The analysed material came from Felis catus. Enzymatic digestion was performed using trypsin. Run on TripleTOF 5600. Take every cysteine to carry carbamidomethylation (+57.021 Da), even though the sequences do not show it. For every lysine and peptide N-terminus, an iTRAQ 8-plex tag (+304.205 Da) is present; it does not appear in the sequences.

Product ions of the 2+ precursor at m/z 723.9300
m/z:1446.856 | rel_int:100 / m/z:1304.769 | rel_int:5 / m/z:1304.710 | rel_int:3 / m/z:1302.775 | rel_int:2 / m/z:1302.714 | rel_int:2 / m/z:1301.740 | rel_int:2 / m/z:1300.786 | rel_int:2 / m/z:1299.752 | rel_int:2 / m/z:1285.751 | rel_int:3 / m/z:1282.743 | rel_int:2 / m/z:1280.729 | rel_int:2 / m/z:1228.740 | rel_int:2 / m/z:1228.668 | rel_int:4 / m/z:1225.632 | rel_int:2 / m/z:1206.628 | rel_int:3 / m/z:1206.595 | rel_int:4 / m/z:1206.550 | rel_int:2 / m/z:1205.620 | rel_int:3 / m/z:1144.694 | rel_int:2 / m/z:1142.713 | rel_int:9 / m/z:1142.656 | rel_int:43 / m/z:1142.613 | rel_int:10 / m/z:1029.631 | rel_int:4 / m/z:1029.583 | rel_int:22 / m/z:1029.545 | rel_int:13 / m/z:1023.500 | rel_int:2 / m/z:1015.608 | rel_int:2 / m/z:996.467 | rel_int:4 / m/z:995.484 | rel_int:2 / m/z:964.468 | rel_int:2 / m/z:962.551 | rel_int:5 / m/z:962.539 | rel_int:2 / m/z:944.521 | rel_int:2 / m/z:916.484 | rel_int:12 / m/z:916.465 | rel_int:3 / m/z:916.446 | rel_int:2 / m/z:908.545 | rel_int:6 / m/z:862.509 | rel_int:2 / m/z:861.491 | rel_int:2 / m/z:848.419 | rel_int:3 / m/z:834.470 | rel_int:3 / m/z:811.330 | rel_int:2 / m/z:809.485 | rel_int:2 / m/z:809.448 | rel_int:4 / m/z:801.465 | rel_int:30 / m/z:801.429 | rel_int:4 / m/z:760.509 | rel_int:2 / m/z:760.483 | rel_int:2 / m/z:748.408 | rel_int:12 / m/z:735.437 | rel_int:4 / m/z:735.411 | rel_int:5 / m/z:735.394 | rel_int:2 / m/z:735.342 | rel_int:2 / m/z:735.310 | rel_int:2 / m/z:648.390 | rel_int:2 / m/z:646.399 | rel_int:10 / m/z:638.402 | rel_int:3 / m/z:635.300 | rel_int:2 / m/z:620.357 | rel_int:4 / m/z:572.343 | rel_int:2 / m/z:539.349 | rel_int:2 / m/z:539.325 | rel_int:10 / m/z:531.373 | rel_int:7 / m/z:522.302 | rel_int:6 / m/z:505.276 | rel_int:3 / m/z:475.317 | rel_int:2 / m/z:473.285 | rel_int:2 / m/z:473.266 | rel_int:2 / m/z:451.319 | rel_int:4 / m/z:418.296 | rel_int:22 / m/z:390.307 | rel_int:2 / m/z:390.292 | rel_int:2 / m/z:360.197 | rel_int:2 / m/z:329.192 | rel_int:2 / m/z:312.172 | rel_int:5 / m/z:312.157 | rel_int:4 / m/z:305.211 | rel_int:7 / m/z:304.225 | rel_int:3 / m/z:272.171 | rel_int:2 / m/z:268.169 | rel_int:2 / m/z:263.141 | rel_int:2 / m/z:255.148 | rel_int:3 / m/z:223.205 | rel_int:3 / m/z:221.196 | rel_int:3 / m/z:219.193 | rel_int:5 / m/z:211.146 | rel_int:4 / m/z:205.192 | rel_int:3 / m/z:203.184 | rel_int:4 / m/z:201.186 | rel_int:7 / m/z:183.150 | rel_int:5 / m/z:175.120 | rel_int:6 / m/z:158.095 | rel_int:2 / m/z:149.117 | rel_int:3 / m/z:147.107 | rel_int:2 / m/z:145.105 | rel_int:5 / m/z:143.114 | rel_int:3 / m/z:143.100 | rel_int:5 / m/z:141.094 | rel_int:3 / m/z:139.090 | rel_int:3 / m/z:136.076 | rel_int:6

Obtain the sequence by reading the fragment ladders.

From precursor m/z 723.9300 and charge 2+, the neutral mass comes to 1445.845 Da.

From a start of water plus a proton (19.018), the y ions read from the C-terminal end:
y1 175.120: +156.102 = R
y2 272.171: +97.051 = P
y3 329.192: +57.021 = G
y5 539.325: +210.133 = maybe L/I + P; order not shown
y6 638.402: +99.077 = V
y7 801.465: +163.063 = Y
y8 916.484: +115.019 = D
y9 1029.583: +113.099 = L/I
Final y -> MH+: 417.27 = L/I with the terminal +304.21

b ions read from the N-terminal end; the starting point is a proton (1.007):
b1 418.296: +417.289 = L/I with the terminal +304.21
b2 531.373: +113.077 = L/I
b3 646.399: +115.026 = D
b5 908.545: +262.146 = maybe V + Y; order not shown

The steps fix LLDYV(210.133 Da)GPR, where a mass stands for residues that they leave open. Read L as L or I.

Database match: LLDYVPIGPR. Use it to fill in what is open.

210.133: PI, 210.137 by calculation
Calculated mass 1445.855 Da; observed 1445.845 Da.

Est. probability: 99%
Peaks accounted for: 136.076 (Imm-Y), 158.095 (y1-NH3), 175.120 (y1), 255.148 (y2-NH3), 272.171 (y2), 305.211 (intact tag), 312.172 (y3-NH3), 329.192 (y3), 390.307 (a1), 418.296 (b1), 522.302 (y5-NH3), 531.373 (b2), 539.325 (y5), 638.402 (y6), 646.399 (b3), 801.465 (y7), 809.485 (b4), 908.545 (b5), 916.484 (y8), 1029.583 (y9), 1446.856 (precursor)